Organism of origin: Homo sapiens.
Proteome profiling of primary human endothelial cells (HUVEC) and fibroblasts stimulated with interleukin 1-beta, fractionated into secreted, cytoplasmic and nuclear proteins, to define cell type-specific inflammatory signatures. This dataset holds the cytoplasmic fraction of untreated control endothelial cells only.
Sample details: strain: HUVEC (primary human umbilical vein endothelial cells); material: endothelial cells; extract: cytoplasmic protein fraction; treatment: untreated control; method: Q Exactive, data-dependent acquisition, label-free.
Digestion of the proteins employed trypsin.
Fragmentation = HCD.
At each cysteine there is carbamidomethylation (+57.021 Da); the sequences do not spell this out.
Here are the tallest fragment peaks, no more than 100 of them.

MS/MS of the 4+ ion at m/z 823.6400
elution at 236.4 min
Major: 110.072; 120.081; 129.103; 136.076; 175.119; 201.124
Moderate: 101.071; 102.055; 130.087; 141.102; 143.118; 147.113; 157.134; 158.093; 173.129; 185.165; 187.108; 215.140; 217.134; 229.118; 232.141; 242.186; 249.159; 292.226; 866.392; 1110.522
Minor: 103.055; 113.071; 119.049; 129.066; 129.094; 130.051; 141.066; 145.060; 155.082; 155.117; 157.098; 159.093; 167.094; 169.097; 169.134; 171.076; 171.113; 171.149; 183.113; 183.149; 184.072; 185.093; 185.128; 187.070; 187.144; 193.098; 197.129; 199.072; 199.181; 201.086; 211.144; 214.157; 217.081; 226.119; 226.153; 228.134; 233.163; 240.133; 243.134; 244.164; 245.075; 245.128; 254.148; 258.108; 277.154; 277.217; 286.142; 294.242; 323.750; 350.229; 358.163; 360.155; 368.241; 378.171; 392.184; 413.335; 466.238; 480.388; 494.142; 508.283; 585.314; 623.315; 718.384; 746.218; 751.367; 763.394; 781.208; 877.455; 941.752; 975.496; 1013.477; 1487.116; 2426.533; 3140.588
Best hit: DLYLASVFHATAFELDTDGNPFDQDIYGR selected as M+1 - 90%
Elemental formula: C149H212N36O49
Cleavages seen: 10 of 28
Protein match: Serpin H1 (SERPINH1, P50454)
Organism: Homo sapiens
Peaks accounted for: 101.071: immonium Q, 102.055: immonium E, 110.072: immonium H, 120.081: immonium F, 136.076: immonium Y, 158.093: y1-NH3+, 175.119: y1+, 201.124: a2+, 229.118: b2+, 232.141: y2+, 358.163: int ELD, 360.155: int PFD, 378.171: y3-NH3+, 392.184: b3+, 508.283: y4+, 623.315: y5+, 751.367: y6+, 866.392: y7+, 1013.477: y8+, 1110.522: y9+